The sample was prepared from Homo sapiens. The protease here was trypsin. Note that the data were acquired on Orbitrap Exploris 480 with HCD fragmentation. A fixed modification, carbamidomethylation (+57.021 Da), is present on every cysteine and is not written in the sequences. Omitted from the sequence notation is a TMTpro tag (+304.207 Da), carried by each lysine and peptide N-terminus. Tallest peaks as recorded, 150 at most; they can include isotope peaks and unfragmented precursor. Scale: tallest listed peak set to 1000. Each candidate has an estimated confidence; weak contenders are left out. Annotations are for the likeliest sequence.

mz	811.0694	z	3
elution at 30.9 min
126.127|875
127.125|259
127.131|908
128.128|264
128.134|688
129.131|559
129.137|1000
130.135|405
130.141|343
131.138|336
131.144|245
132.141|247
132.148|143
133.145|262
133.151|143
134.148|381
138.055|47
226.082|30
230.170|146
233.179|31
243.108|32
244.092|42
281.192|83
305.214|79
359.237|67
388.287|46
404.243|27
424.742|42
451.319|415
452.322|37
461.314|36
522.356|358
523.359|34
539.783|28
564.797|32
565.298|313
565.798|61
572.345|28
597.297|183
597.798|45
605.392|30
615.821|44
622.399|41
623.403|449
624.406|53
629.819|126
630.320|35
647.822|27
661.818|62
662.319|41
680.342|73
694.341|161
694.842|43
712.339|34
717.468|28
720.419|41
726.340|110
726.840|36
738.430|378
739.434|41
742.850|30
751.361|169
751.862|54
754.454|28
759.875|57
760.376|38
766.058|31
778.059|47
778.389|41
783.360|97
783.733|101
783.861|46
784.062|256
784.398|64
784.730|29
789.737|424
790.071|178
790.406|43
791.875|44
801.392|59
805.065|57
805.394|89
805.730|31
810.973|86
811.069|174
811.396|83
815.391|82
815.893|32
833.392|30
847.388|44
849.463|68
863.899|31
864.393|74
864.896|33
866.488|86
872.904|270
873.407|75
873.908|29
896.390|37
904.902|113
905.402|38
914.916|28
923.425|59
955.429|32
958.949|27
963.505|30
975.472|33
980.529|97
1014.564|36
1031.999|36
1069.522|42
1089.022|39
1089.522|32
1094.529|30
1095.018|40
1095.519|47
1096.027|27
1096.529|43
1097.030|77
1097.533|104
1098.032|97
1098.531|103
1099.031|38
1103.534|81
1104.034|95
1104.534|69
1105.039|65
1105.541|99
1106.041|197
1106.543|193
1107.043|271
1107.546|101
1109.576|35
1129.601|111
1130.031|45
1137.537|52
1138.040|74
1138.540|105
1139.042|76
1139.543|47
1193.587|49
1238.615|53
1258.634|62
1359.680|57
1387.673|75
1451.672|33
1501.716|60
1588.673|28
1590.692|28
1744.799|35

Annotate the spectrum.
- 451.319: y1 +K
- 522.356: y2 +A
- 623.403: y3 +T
- 738.430: y4 +D
- 866.488: y5 +Q
- 980.529: y6 +N
- 1109.576: y7 +E
- 1238.615: y8 +E
- 461.314: b1 +R
- 539.783: b6^2+
- 1193.587: b7 +D
- 597.297: b7^2+
- 661.818: b8^2+ +E
- 1451.672: b9 +E
- 726.340: b9^2+
- 783.360: b10^2+ +N
- 847.388: b11^2+ +Q
- 904.902: b12^2+ +D
- 955.429: b13^2+ +T
- 605.392: y3-H2O
- 720.419: y4-H2O
- 849.463: y5-NH3
- 424.742: y5-H2O^2+
- 963.505: y6-NH3
- 572.345: b2-NH3
- 1014.564: b6-CH4SO
- 1258.634: b8-CH4SO
- 1387.673: b9-CH4SO
- 1501.716: b10-CH4SO
- 1744.799: b12-CH4SO
- 896.390: b12-NH3^2+
- 789.737: precursor-CH4SO^3+
- 805.065: precursor-H2O^3+
- 811.069: precursor^3+
- 305.214: intact tag
- 126.127: reporter
- 127.125: reporter
- 127.131: reporter
- 128.128: reporter
- 128.134: reporter
- 129.131: reporter
- 129.137: reporter
- 130.135: reporter
- 130.141: reporter
- 131.138: reporter
- 131.144: reporter
- 132.141: reporter
- 132.148: reporter
- 133.145: reporter
- 133.151: reporter
- 134.148: reporter
- 452.322: y1 isotope
- 523.359: y2 isotope
- 597.798: b7^2+ isotope
- 624.406: y3 isotope
- 662.319: b8^2+ isotope
- 726.840: b9^2+ isotope
- 739.434: y4 isotope
- 783.861: b10^2+ isotope
- 790.071: precursor-CH4SO^3+ isotope
- 790.406: precursor-CH4SO^3+ 2nd isotope
- 805.394: precursor-H2O^3+ isotope
- 805.730: precursor-H2O^3+ 2nd isotope
- 811.396: precursor^3+ isotope
- 905.402: b12^2+ isotope

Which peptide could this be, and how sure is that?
{"RQM(+15.99)VNEDEENQDTAK": "99%"}

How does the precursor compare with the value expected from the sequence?
The calculated value is m/z 811.0720, and the resulting error is -3.2 ppm.

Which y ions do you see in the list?
y1, y2, y3, y4, y5, y6, y7 and y8.

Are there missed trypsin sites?
1 left uncut: after R1.